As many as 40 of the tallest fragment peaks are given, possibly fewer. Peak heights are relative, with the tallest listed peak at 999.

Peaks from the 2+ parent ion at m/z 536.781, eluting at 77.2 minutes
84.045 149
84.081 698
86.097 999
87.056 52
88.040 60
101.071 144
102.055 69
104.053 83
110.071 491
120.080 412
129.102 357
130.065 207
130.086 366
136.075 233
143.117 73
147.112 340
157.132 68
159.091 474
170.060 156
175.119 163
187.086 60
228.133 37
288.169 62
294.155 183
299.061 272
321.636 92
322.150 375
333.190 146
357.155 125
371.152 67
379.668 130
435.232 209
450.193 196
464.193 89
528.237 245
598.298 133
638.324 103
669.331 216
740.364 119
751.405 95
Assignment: (+27.99)-VGHLYAAWK, probability 0.80; else another sequence or form, probability 0.20
Matched peaks:
86.10 → L/I immonium
84.08 → K-NH3 immonium
110.07 → H immonium
159.09 → W immonium
322.15 → b3
130.09 → y1-NH3
129.10 → y1-H2O
147.11 → y1
136.08 → Y immonium
669.33 → b6
435.23 → b4
294.16 → a3
333.19 → y2
598.30 → b5
740.36 → b7
638.32 → y5
751.41 → y6

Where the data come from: Source organism: Homo sapiens. Sample conditions: material: brain tissue, Brodmann area 39; extract: sarkosyl-insoluble fraction; clinical group: progressive supranuclear palsy. Enzymatic digestion was performed using trypsin. Measured on Q Exactive HF (HCD).